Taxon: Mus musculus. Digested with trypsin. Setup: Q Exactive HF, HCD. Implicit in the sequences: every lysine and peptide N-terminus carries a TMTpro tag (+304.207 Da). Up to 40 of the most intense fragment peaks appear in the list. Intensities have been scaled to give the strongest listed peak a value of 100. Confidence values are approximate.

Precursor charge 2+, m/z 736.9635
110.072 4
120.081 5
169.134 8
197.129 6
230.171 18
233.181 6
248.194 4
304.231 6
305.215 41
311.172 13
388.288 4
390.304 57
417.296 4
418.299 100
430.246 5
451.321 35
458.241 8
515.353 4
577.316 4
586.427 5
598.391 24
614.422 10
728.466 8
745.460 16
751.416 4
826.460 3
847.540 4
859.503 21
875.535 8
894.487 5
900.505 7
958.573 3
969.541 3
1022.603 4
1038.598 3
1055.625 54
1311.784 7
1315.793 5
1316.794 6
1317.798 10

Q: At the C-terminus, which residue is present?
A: Lysine [K].

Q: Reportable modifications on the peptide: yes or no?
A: No modifications to list.

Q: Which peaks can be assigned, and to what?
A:
451.32  y1 +K
598.39  y2 +F
745.46  y3 +F
859.50  y4 +N
958.57  y5 +V
1055.63  y6 +P
418.30  b1 +L
515.35  b2 +P
614.42  b3 +V
728.47  b4 +N
875.54  b5 +F
1022.60  b6 +F
1038.60  y6-NH3
390.30  a1
586.43  a3
847.54  a5
169.13  int(PV-CO)
197.13  int(PV)
311.17  int(PVN)
458.24  int(PVNF)
120.08  immonium F
305.22  intact tag

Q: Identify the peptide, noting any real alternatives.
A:
1. LPVNFFK | 99%

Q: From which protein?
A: C->U-editing enzyme APOBEC-2 (Apobec2, Q9WV35), residues 47 to 53.